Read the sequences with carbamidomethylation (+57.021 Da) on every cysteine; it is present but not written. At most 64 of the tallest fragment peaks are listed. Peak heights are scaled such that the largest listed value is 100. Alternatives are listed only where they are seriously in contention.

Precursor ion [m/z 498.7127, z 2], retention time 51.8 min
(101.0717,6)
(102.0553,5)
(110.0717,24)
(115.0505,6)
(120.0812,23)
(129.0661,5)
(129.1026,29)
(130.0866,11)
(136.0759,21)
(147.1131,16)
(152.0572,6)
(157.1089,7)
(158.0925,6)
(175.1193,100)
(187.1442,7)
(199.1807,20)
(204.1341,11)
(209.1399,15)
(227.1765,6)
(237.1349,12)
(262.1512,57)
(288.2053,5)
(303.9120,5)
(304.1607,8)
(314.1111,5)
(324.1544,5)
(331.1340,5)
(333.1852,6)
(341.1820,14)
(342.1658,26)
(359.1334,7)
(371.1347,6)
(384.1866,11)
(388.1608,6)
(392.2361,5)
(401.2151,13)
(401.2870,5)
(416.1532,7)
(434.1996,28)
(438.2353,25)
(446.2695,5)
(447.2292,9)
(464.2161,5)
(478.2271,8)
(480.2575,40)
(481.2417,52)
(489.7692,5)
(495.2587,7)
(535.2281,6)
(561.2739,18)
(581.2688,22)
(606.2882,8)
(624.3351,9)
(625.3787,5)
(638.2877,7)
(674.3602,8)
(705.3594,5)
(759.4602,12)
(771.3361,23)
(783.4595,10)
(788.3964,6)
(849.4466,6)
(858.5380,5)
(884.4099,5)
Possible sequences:
#1 GGN[-17.0265]FGFGDSR: 0.70
Interpreted peaks:
115.0505 b2
120.0812 imm. F
157.1089 y1-H2O
158.0925 y1-NH3
175.1193 y1
262.1512 y2
359.1334 b4
388.1608 a5
416.1532 b5
434.1996 y4
581.2688 y5
638.2877 y6

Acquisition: In terms of species, the sample is from Mus musculus. Sample conditions: genotype: wild type; health: healthy. For digestion, trypsin was used. Instrument and fragmentation method: Q Exactive HF-X, HCD.